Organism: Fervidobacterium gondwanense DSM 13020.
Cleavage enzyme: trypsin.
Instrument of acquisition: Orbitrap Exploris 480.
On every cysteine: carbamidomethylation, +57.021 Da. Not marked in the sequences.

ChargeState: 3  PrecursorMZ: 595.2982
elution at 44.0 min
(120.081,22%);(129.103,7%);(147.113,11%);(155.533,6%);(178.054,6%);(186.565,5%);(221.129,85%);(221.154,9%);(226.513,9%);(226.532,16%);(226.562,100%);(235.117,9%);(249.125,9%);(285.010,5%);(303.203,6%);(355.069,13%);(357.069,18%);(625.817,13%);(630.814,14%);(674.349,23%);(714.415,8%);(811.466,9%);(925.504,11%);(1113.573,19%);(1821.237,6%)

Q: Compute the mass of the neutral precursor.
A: The expression (m/z − 1.00728) × 3 evaluates to 1782.873 Da.

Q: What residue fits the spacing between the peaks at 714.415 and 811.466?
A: Gap 97.051: proline (P), residue mass 97.053.

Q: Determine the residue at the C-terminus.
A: K, lysine.

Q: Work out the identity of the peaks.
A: 120.08 imm. F; 129.10 y1-H2O; 147.11 y1; 221.13 a2; 235.12 internal PH; 249.13 b2; 303.20 y3; 625.82 y14^2; 674.35 y15^2; 714.42 y8; 811.47 y9; 925.50 y11; 1113.57 y13

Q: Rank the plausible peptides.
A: TFSTPHGMGGPGSGPIGVK (confidence 99%)

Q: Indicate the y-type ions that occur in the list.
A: y1, y3, y8, y9, y11, y13, y14 and y15.

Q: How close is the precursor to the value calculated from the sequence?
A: The expected m/z is 595.2980, making the error +0.3 ppm.